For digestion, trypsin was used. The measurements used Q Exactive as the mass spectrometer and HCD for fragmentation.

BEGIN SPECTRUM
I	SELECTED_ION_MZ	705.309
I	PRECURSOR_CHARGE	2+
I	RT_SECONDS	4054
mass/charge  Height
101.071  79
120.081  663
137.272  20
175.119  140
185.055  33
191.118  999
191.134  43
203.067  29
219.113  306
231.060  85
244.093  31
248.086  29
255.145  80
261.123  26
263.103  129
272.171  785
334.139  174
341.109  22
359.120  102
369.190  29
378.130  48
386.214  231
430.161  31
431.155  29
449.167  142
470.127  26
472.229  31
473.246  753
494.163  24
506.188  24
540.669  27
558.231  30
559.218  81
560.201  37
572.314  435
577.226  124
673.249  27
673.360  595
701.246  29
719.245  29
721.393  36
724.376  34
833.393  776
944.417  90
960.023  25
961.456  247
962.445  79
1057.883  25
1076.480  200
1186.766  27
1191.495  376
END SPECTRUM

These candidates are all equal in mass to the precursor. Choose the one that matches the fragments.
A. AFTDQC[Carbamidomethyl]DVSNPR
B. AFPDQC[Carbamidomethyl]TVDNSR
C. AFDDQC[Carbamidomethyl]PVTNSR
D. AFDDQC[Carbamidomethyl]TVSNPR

Option: D; peptide: AFDDQC[Carbamidomethyl]TVSNPR. A count of matched b and y ions gives 7 for A, 3 for B, 10 for C and 14 for D.

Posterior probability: 0.99
Annotated peaks: y1+ 175.119, y2+ 272.171, y3+ 386.214, y4+ 473.246, y5+ 572.314, y6+ 673.360, y7+ 833.393, y8+ 961.456, y9+ 1076.480, y10+ 1191.495, b2+ 219.113, b3+ 334.139, b4+ 449.167, b5+ 577.226, y2-NH3+ 255.145, y3-NH3+ 369.190, y8-NH3+ 944.417, y8-H2O++ 472.229, b4-H2O+ 431.155, b5-H2O+ 559.218, b5-NH3+ 560.201, b6-H2O+ 719.245, a2+ 191.118, internal DD-CO 203.067, internal DD 231.060, internal DQ 244.093, internal FD 263.103, internal DDQ 359.120, internal FDD 378.130, internal FDDQ 506.188, Q immonium 101.071, F immonium 120.081